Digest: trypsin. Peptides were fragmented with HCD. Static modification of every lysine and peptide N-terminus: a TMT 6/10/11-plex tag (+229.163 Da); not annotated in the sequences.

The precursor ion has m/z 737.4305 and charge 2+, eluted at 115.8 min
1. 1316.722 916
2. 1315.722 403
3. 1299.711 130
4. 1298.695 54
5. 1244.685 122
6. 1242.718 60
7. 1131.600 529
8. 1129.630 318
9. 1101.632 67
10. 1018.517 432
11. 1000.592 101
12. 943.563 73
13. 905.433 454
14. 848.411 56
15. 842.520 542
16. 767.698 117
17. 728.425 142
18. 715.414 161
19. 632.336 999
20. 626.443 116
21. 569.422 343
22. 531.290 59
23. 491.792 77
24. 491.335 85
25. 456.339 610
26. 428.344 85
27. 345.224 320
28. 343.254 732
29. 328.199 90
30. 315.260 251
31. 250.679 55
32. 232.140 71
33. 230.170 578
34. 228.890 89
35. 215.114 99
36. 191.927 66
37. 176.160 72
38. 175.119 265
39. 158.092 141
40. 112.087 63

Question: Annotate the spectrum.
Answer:
175.119: y1
232.140: y2
345.224: y3
531.290: y5
632.336: y6
848.411: y8
905.433: y9
1018.517: y10
1131.600: y11
343.254: b1
456.339: b2
569.422: b3
626.443: b4
842.520: b6
943.563: b7
1000.592: b8
1129.630: b9
1242.718: b10
158.092: y1-NH3
215.114: y2-NH3
328.199: y3-NH3
315.260: a1
428.344: a2
1101.632: a9
728.425: precursor-H2O++
112.087: R-NH3 immonium
230.170: intact tag

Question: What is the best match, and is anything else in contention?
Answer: LLLGTDTGELGR
ID confidence: very strong, 99%